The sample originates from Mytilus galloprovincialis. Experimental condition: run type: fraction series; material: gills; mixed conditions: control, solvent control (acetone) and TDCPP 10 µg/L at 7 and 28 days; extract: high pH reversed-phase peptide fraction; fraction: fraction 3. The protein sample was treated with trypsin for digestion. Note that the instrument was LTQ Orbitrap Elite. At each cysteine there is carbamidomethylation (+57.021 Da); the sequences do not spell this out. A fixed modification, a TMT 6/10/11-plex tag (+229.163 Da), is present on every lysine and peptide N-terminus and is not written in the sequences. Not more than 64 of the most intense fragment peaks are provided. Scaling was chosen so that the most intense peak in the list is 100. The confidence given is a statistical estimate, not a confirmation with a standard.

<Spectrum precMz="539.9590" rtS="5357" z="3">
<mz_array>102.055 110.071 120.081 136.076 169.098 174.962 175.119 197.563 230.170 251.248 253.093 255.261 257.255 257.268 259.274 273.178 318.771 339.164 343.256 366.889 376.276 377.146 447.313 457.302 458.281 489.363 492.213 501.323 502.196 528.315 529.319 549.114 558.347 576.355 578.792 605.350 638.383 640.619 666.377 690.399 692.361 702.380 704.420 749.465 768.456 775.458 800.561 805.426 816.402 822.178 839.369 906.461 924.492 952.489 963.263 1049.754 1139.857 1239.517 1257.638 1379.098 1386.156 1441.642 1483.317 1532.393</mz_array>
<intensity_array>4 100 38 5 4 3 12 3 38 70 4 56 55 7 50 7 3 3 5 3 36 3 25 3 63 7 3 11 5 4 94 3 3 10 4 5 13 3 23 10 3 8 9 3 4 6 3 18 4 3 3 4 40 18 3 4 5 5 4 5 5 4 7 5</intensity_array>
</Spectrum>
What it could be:
#1 LDAHFDNEAK (prob. 0.99)
Modified residues: only the fixed ones
Formula: C66[13C]8H114N16[15N]2O22
Monoisotopic mass: 1616.8564 Da
Explained intensity: 53%
Bonds covered: 9 of 9
Neutral mass: 1616.855 Da
Order not fixed by the main ion series: none
Fragment annotation: 102.06 -> Imm-E; 110.07 -> Imm-H; 120.08 -> Imm-F; 230.17 -> tag ion; 343.26 -> b1; 376.28 -> y1; 377.15 -> internal FDN; 447.31 -> y2; 458.28 -> b2; 501.32 -> a3; 529.32 -> b3; 558.35 -> y3-H2O; 576.36 -> y3; 638.38 -> a4; 666.38 -> b4; 690.40 -> y4; 805.43 -> y5; 952.49 -> y6